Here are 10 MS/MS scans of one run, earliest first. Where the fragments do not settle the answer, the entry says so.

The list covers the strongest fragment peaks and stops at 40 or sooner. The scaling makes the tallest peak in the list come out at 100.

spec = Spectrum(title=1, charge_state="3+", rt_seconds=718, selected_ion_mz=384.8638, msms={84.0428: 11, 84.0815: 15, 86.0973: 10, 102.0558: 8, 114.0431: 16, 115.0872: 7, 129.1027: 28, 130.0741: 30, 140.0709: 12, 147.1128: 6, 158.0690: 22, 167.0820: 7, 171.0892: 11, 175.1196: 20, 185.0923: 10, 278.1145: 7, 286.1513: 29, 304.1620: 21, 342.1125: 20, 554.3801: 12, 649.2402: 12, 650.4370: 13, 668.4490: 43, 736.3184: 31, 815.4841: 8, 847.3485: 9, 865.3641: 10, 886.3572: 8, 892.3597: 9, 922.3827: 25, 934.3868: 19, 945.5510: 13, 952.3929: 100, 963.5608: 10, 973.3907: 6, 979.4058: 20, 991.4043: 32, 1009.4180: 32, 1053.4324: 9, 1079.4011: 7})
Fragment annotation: nothing assigned
Assignment: not identified

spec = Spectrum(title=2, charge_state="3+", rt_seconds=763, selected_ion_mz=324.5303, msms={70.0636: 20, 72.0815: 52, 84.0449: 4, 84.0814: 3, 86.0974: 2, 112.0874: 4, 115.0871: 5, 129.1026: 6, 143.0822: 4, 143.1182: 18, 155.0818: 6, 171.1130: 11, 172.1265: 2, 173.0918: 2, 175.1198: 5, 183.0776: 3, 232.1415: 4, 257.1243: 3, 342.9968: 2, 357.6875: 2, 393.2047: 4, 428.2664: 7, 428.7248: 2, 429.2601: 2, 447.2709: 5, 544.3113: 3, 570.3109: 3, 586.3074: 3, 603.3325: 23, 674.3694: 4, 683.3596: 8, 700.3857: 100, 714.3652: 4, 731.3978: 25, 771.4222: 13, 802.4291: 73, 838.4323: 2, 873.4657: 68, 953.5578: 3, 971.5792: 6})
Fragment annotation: 175.1198 [y1]; 232.1415 [y2]; 447.2709 [y4]; 544.3113 [y5]; 428.2664 [b4]; 429.2601 [y4-H2O]; 971.5792 [precursor]; 70.0636 [imm P]; 84.0814 [imm K-NH3]; 86.0974 [imm L/I]; 112.0874 [imm R-NH3]
Assignment: RTIGPSKGR (confidence 0.70); none of these (confidence 0.30)

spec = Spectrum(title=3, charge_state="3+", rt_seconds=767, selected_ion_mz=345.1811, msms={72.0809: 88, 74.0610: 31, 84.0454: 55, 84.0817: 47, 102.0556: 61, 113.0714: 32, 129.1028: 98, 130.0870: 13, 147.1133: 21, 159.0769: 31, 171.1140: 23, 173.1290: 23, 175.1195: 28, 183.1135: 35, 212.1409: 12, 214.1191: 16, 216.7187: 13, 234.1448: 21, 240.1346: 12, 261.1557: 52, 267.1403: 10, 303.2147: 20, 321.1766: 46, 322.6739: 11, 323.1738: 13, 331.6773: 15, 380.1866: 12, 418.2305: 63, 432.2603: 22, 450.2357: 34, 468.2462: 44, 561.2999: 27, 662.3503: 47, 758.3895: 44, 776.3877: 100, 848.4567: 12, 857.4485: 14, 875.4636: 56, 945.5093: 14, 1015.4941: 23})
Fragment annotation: 175.1195 [y1]; 303.2147 [y2]; 432.2603 [y3]; 561.2999 [y4]; 662.3503 [y5]; 331.6773 [y5(2+)]; 776.3877 [y6]; 875.4636 [y7]; 159.0769 [b2]; 322.6739 [y5-H2O(2+)]; 758.3895 [y6-H2O]; 380.1866 [y6-NH3(2+)]; 857.4485 [y7-H2O]; 240.1346 [b3-H2O]; 72.0809 [imm V]; 74.0610 [imm T]; 84.0454 [imm E-H2O]; 84.0817 [imm K-NH3]; 102.0556 [imm E]
Assignment: GTVNTEEKR (confidence 0.99)
Calculated monoisotopic mass: 1032.5200 Da

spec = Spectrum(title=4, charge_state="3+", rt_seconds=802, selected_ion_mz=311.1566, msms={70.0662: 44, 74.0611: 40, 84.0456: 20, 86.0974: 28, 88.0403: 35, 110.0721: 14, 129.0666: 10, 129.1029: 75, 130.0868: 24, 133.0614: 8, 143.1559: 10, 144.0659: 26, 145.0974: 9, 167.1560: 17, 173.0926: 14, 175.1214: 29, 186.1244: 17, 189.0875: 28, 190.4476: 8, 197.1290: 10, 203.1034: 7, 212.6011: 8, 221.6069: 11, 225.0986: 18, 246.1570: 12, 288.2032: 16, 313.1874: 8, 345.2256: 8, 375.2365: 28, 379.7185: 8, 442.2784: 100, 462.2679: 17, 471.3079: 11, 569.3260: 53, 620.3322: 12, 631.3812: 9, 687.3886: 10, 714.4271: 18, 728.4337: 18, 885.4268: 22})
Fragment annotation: 175.1214 [y1]; 288.2032 [y2]; 375.2365 [y3]; 462.2679 [y4]; 620.3322 [y6]; 86.0974 [imm L/I]; 110.0721 [imm H]
Assignment: SSHSASSLR (confidence 0.70); none of these (confidence 0.30)

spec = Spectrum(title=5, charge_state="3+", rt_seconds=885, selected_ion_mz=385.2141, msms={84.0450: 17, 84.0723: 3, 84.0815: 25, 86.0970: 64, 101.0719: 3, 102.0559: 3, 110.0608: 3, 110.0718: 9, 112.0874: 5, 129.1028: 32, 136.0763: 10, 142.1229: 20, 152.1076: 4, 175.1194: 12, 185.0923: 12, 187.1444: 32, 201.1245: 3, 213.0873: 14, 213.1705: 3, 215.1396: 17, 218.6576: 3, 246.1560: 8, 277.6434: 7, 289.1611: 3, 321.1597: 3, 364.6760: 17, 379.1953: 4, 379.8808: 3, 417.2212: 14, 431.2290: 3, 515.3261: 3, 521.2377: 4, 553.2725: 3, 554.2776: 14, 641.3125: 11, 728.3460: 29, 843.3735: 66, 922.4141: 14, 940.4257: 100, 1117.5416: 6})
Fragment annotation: nothing assigned
Assignment: no peptide assigned
Part of the spectrum fits: ITPDSSHQNR (3+, m/z 385.52): 175.1194 [y1]; 215.1396 [b2]; 289.1611 [y2]; 417.2212 [y3]; 554.2776 [y4]; 641.3125 [y5]; 728.3460 [y6]; 843.3735 [y7]; 940.4257 [y8]

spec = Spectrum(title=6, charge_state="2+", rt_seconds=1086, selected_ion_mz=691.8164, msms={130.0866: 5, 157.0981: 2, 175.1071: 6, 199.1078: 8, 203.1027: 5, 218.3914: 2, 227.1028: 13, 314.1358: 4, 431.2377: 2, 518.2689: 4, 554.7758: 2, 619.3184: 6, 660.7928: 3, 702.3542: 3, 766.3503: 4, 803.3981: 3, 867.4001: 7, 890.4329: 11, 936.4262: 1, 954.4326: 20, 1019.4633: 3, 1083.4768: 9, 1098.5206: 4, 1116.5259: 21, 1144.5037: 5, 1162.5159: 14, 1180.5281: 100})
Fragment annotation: nothing assigned
Assignment: unidentified

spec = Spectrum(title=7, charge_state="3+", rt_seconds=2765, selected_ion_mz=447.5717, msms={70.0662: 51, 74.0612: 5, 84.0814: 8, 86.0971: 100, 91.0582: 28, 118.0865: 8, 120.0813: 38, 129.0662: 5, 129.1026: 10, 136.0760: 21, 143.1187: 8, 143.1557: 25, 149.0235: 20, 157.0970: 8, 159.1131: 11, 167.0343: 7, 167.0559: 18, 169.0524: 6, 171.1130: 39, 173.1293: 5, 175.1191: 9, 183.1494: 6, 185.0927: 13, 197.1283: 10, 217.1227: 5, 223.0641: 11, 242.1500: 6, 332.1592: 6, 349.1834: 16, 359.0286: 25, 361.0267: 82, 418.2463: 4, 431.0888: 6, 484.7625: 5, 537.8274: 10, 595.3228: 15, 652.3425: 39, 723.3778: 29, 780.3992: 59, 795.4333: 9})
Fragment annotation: nothing assigned
Assignment: no peptide assigned

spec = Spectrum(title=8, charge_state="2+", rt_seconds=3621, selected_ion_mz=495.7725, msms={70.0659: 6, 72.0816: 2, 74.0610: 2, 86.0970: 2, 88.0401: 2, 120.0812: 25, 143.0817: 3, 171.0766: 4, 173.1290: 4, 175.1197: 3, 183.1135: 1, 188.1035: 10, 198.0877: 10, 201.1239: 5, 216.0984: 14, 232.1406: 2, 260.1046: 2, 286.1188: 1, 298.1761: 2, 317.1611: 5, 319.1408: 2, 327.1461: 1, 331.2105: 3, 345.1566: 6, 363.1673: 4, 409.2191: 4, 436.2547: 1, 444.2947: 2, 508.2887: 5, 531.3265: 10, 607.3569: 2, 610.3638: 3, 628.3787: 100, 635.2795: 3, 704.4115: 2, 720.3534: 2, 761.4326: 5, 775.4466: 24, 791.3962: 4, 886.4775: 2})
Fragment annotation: 175.1197 [y1]; 232.1406 [y2]; 628.3787 [y6]; 775.4466 [y7]; 216.0984 [b2]; 363.1673 [b3]; 610.3638 [y6-H2O]; 198.0877 [b2-H2O]; 345.1566 [b3-H2O]; 74.0610 [a1]; 188.1035 [a2]; 173.1290 [int(LS-CO)]; 183.1135 [int(LS-H2O)]; 201.1239 [int(LS)]; 70.0659 [imm P]; 72.0816 [imm V]; 86.0970 [imm L/I]; 120.0812 [imm F]
Assignment: TNFLSVPGR (confidence 0.55); none of these (confidence 0.45)

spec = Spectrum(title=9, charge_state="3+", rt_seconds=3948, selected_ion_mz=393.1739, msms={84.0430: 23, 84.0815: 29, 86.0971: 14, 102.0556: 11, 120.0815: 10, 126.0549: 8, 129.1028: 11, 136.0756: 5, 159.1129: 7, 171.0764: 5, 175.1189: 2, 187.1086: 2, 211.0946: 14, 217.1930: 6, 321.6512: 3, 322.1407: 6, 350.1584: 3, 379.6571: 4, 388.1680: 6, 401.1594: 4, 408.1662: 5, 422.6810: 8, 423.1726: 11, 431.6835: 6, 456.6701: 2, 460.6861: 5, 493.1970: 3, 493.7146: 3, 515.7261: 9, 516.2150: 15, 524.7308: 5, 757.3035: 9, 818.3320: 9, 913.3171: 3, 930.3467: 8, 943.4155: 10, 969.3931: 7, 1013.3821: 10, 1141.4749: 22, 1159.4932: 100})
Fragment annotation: nothing assigned
Assignment: unassigned

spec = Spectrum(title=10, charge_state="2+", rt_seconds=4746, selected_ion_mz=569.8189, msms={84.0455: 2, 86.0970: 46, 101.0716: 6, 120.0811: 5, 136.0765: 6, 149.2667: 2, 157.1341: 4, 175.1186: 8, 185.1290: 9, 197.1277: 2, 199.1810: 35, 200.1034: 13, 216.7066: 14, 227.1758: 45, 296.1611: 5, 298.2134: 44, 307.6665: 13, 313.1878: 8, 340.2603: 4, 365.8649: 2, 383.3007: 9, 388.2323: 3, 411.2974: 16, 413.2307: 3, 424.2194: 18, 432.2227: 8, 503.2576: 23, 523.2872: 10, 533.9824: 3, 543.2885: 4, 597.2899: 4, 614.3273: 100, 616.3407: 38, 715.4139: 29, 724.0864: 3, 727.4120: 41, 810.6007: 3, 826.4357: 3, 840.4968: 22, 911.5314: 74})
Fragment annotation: nothing assigned
Assignment: no confident match

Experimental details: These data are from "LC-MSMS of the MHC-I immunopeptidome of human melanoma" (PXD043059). The sample under study is from Homo sapiens. Conditions of this sample: extract: MHC class I immunoprecipitated peptides. Protease digestion: not performed. What were the spectra measured on? orbitrap.